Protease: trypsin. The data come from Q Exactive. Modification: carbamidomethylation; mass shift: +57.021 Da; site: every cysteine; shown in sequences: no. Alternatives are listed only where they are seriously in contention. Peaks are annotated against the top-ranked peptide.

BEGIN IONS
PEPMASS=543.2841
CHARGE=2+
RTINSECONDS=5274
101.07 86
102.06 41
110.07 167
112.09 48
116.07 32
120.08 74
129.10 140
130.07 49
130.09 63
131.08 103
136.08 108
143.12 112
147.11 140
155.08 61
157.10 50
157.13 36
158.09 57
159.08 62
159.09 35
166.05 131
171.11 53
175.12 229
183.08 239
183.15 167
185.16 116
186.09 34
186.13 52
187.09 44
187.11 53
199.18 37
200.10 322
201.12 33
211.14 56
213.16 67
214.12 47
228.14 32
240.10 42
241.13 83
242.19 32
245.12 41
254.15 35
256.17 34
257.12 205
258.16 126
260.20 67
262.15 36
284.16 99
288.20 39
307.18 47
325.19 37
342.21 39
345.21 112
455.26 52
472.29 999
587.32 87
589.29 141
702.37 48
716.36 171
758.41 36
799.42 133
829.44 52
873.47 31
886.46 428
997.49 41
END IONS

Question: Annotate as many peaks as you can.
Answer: 175.12 is y1, 262.15 is y2, 472.29 is y4, 587.32 is y5, 716.36 is y6, 829.44 is y7, 886.46 is y8, 200.10 is b2, 257.12 is b3, 158.09 is y1-NH3, 245.12 is y2-NH3, 455.26 is y4-NH3, 997.49 is y9-NH3, 183.08 is b2-NH3, 240.10 is b3-NH3, 143.12 is internal GI-CO, 171.11 is internal GI, 183.15 is internal PI-CO, 186.09 is internal QG, 201.12 is internal IS, 211.14 is internal PI, 101.07 is imm. Q, 102.06 is imm. E, 112.09 is imm. R-NH3

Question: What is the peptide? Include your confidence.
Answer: AQGIEDPISR
Reliability: 99%

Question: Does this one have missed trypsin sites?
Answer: None present.

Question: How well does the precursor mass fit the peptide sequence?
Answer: The calculated m/z equals 543.2829; accordingly, the error equals +2.2 ppm.

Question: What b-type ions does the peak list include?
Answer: b2 and b3.

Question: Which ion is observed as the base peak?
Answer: m/z 472.29 is due to y4, that is, the last 4 residues (PISR), charge 1+.